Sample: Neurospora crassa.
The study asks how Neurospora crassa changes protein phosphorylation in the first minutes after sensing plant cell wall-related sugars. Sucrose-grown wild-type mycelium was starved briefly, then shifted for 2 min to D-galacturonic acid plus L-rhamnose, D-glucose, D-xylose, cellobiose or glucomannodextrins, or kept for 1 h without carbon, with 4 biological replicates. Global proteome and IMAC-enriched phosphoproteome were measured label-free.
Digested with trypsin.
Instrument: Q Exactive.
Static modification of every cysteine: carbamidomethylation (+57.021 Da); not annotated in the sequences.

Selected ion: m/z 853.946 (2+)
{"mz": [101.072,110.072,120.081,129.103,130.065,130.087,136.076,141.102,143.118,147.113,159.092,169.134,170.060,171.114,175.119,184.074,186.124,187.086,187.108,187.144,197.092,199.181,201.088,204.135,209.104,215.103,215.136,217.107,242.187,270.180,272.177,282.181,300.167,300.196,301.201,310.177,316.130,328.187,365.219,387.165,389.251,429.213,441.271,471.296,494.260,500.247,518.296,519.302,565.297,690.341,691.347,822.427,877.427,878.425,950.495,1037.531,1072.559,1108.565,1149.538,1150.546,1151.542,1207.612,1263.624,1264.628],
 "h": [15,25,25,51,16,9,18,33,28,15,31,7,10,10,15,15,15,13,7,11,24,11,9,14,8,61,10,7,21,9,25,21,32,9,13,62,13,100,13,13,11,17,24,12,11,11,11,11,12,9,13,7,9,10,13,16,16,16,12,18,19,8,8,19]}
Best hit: LWEAVASGAGSLAEFAK, firm
Modified residues: none
Chemical formula: C78H119N19O24
Calculated mass: 1705.8675 Da
Matched intensity: 28%
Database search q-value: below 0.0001
Protein's organism: Neurospora crassa
Precursor neutral mass: 1705.877 Da
Residues whose order the peaks leave open: L1-W2, G8-A9, G10-L12, F15-A16
Ions assigned: y(1)-H2O = 129.103; b(2) = 300.167; imm W = 159.092; a(2) = 272.177; imm F = 120.081; b(3) = 429.213; y(12) = 1108.565; y(11) = 1037.531; y(1) = 147.113; y(3) = 365.219; y(10) = 950.495; int WEA = 387.165; y(5) = 565.297; y(4) = 494.260; b(4) = 500.247; y(1)-NH3 = 130.087; y(13) = 1207.612; y(8) = 822.427